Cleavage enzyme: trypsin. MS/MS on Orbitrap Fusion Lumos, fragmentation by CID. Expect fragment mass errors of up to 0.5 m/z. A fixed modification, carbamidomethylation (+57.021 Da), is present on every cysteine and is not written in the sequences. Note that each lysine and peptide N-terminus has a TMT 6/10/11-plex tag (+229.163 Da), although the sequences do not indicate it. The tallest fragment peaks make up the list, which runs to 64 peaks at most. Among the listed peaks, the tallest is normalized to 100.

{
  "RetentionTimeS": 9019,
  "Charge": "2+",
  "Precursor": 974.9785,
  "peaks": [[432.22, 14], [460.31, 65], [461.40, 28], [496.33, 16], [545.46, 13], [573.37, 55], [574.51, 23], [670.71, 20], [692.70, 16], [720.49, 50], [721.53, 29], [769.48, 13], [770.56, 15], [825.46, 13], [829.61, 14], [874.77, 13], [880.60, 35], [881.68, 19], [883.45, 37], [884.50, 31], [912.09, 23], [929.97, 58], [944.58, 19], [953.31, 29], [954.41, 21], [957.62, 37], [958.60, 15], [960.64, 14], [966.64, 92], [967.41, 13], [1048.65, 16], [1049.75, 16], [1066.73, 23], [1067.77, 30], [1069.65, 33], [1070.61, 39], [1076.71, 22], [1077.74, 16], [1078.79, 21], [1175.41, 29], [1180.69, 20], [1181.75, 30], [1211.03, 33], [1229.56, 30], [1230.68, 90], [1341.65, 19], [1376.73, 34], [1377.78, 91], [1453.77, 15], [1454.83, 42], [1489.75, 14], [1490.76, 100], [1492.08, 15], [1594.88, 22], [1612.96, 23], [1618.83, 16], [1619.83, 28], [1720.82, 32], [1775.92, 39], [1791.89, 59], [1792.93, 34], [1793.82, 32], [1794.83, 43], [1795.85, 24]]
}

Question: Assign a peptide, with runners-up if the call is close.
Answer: TELFCSVNCLSAYR
Assignment confidence: 0.99

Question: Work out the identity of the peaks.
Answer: b2 = 460.31, b2 iso1 = 461.40, y4 = 496.33, a3 = 545.46, b3 = 573.37, b3 iso1 = 574.51, b4 = 720.49, b4 iso1 = 721.53, y6 = 769.48, b5 = 880.60, b5 iso1 = 881.68, y7 = 883.45, b7-H2O = 1048.65, b7 = 1066.73, y9 = 1069.65, b8 = 1180.69, y10 = 1229.56, y11 = 1376.73, b10 = 1453.77, y12 = 1489.75, b12-NH3 = 1594.88, y13 = 1618.83

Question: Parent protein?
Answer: Zinc finger MYM-type protein 4 (ZMYM4, Q5VZL5), residues 553 to 566.

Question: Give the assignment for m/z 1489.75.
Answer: The m/z 1489.75 peak is y12, meaning the last 12 residues (LFCSVNCLSAYR), charge 1+.

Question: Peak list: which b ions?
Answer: b2, b3, b4, b5, b7, b8 and b10.

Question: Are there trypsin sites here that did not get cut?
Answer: Missed sites: 0.